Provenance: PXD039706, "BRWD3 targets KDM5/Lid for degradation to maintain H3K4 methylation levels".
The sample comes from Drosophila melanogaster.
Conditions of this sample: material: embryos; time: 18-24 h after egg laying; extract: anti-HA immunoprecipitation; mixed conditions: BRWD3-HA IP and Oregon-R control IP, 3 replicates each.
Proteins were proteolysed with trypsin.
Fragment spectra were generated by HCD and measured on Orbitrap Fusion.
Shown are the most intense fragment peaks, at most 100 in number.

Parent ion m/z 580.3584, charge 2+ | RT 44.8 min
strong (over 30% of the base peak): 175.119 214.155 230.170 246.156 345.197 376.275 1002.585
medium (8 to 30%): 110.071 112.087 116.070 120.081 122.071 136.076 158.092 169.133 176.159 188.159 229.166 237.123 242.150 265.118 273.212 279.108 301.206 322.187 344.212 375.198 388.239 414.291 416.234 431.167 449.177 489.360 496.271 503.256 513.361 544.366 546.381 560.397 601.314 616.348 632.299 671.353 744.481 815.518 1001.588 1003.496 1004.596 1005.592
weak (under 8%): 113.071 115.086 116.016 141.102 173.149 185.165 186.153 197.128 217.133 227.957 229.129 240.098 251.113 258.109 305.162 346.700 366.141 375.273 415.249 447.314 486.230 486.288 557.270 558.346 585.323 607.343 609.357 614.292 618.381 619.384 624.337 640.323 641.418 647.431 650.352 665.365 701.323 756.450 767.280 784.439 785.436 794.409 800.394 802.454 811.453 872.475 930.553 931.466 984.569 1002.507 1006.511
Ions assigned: whole tag = 230.170, y1 = 376.275, b1 = 345.197, y6 = 815.518, y5 = 744.481, b2 = 416.234, a2 = 388.239, y3 = 546.381, b5 = 671.353, y2 = 489.360, b6 13C = 785.436, b6 = 784.439, y4 = 647.431, a6 = 756.450
Best hit: [+229.1629]-DAPTGLK[+229.1629] - near certain
Monoisotopic mass: 1158.7014 Da
Precursor error: +0.7 ppm
Intensity explained: 25%
Backbone bonds with an ion: 6 of 6
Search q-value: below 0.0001
From protein: Eukaryotic translation initiation factor 4G1, isoform B (eIF4G1, A8DZ29)
Protein's organism: Drosophila melanogaster
Order not fixed by the main ion series: none